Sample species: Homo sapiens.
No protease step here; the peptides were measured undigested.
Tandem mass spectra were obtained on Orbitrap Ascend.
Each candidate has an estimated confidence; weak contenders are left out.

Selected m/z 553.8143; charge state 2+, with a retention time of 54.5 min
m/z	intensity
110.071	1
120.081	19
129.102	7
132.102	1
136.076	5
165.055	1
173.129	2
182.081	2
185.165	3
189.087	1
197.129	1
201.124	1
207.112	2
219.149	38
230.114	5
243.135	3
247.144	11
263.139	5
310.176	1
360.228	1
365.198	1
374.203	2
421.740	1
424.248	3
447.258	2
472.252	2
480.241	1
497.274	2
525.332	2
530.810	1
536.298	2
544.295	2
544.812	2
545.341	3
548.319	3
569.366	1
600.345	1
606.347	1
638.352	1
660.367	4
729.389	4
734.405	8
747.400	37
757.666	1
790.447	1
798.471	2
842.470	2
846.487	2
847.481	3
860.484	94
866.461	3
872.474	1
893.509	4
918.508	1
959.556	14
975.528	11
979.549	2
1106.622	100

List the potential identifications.
1) FVISDRKEL (0.99)

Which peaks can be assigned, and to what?
120.08 [immonium F]; 132.10 [y1]; 173.13 [int IS-CO]; 201.12 [int IS]; 219.15 [a2]; 243.14 [y2-H2O]; 247.14 [b2]; 360.23 [b3]; 365.20 [y6-H2O(2+)]; 374.20 [y6(2+)]; 421.74 [y7-H2O(2+)]; 447.26 [b4]; 472.25 [int ISDR]; 544.81 [precursor-H2O(2+)]; 545.34 [y4]; 660.37 [y5]; 729.39 [y6-H2O]; 747.40 [y6]; 842.47 [y7-H2O]; 846.49 [b7]; 860.48 [y7]; 959.56 [y8]; 975.53 [b8]; 1106.62 [precursor]